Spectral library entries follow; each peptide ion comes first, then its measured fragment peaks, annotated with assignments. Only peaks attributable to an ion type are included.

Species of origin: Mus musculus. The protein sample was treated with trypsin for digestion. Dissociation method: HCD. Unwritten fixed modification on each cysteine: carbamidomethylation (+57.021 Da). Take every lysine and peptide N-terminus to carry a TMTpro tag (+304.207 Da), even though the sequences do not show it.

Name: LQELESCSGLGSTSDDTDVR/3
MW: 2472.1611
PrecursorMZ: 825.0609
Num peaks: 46
143.118 5 int. GL-CO
145.061 3 int. SG
158.092 3 y(1)-NH3
171.113 3 int. GL
175.119 19 y(1)
230.059 3 int. SC-H2O
243.134 8 int. EL
248.070 7 int. SC
257.161 3 y(2)-NH3
274.187 76 y(2)
287.081 5 int. CSG-H2O
305.091 5 int. CSG
305.215 3 intact tag
389.215 4 y(3)
390.303 3 a(1)
418.298 19 b(1)
490.262 15 y(4)
546.357 27 b(2)
605.288 16 y(5)
647.403 4 a(3)
675.399 92 b(3)
720.315 11 y(6)
760.488 4 a(4)
788.483 51 b(4)
807.347 29 y(7)
889.531 4 a(5)
890.386 3 y(8)-H2O
908.394 26 y(8)
917.526 59 b(5)
977.415 3 y(9)-H2O
986.547 13 b(6)-H2O
995.426 31 y(9)
1004.557 25 b(6)
1034.438 12 y(10)-H2O
1052.448 100 y(10)
1136.588 3 a(7)
1146.577 3 b(7)-H2O
1164.586 5 b(7)
1204.545 3 y(12)-H2O
1222.555 18 y(12)
1251.621 4 b(8)
1290.634 7 b(9)-H2O
1308.644 19 b(9)
1421.725 3 b(10)
1469.617 3 y(14)
1556.649 4 y(15)
Confidence: very strong

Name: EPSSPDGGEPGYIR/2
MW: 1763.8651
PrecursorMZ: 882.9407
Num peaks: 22
136.075 4 Imm-Y
155.081 4 int. PG
175.119 16 y(1)
270.108 3 int. PDG
305.214 8 intact tag
318.145 7 int. PGY
406.262 12 a(1)
434.257 68 b(1)
456.172 3 int. PDGGE
588.313 11 y(5)-NH3
605.340 52 y(5)
618.340 5 b(3)
705.374 11 b(4)
848.425 80 y(8)
873.938 9 precursor-H2O 2+
917.453 21 b(6)
1060.504 17 y(10)
1147.535 7 y(11)
1160.538 23 b(9)
1234.573 4 y(12)
1314.607 3 b(11)
1331.623 100 y(13)
Confidence: very strong

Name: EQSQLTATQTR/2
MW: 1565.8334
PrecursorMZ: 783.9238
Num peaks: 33
158.092 17 y(1)-NH3
175.119 53 y(1)
259.140 12 y(2)-NH3
305.215 14 intact tag
404.225 11 y(3)
406.262 19 a(1)
434.257 66 b(1)
488.245 10 y(4)-NH3
505.271 19 y(4)
534.323 10 a(2)
562.316 33 b(2)
576.310 27 y(5)
649.347 22 b(3)
677.357 33 y(6)
749.410 9 a(4)
759.397 8 b(4)-H2O
774.919 54 precursor-H2O 2+
775.410 46 precursor-NH3 2+
777.406 53 b(4)
790.441 30 y(7)
890.491 59 b(5)
918.498 26 y(8)
973.524 10 b(6)-H2O
991.538 30 b(6)
1005.531 61 y(9)
1044.566 13 b(7)-H2O
1062.574 25 b(7)
1115.583 9 y(10)-H2O
1116.564 14 y(10)-NH3
1133.589 100 y(10)
1145.614 11 b(8)-H2O
1163.622 22 b(8)
1291.682 9 b(9)
Confidence: very strong